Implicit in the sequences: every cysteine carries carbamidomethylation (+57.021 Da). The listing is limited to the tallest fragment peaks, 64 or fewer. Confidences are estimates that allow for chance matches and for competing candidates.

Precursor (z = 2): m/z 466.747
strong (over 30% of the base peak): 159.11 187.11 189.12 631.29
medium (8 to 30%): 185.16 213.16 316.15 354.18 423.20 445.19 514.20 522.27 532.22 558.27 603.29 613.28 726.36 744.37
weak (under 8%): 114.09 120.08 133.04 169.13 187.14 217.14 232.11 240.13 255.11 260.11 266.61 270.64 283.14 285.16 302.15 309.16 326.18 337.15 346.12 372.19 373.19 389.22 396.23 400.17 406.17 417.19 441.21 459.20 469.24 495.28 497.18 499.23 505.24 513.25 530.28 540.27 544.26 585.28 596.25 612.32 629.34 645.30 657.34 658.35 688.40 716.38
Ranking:
- SVGGACVLVA (confident, 99%)
Modified residues: only the fixed ones
Matched intensity: 61%
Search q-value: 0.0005
Source protein: Large ribosomal subunit protein uL15 (RPL27A, P46776)
Observed mass: 931.479 Da
Fragment ions:
189.12	y(2)
187.11	b(2)
372.19	b(5)
532.22	b(6)
631.29	b(7)
744.37	b(8)
283.14	b(4)-18
354.18	b(5)-18
514.20	b(6)-18
613.28	b(7)-18
726.36	b(8)-18
159.11	a(2)
603.29	a(7)
185.16	VL-28 internal
213.16	VL internal
232.11	CV-28 internal
260.11	CV internal
285.16	VGGA internal
346.12	GGAC internal
373.19	CVL internal
133.04	imm C(cam)

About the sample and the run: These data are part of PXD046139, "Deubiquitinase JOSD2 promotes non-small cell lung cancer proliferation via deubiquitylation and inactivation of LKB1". This one is from Homo sapiens. The sample: material: cell lysate affinity pull-down. Proteins were cut into peptides with trypsin. Spectra from Q Exactive Plus, fragmentation method HCD.